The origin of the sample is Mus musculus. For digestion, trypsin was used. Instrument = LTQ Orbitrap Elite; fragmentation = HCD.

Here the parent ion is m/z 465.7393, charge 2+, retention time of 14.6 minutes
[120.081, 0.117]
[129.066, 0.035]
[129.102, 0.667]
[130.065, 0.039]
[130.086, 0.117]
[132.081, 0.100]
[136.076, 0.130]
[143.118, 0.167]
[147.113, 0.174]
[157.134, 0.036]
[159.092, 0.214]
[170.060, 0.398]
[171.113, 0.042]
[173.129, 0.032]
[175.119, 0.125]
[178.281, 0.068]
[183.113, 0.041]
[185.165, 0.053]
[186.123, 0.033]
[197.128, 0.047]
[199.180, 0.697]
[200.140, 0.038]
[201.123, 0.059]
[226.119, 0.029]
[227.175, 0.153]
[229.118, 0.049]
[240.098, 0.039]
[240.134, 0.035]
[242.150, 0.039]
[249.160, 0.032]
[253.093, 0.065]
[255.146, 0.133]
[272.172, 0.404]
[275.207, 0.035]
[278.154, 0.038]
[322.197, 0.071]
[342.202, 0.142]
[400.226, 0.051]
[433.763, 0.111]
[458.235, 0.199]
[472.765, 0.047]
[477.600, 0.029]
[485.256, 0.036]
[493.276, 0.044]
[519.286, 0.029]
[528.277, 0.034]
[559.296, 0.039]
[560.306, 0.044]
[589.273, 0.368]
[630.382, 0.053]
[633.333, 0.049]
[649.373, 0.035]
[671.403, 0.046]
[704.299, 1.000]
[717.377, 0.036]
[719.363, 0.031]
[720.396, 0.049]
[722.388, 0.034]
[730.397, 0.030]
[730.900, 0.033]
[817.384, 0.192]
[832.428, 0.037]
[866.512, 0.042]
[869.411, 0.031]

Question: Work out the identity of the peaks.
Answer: 704.299: y6+ | 199.180: a2+ | 272.172: y2+ | 589.273: y5+ | 458.235: y4+ | 817.384: y7+ | 227.175: b2+ | 342.202: b3+ | 255.146: y2-NH3+ | 175.119: y1+ | 201.123: LD-CO internal | 229.118: LD internal

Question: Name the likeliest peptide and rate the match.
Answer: LLDMGEPR - firm

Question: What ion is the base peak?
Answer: m/z 704.299 represents y6+, namely the last 6 residues (DMGEPR), charge 1+.

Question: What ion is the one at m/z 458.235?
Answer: The ion observed at m/z 458.235 is y4+. It represents the last 4 residues (GEPR), charge 1+.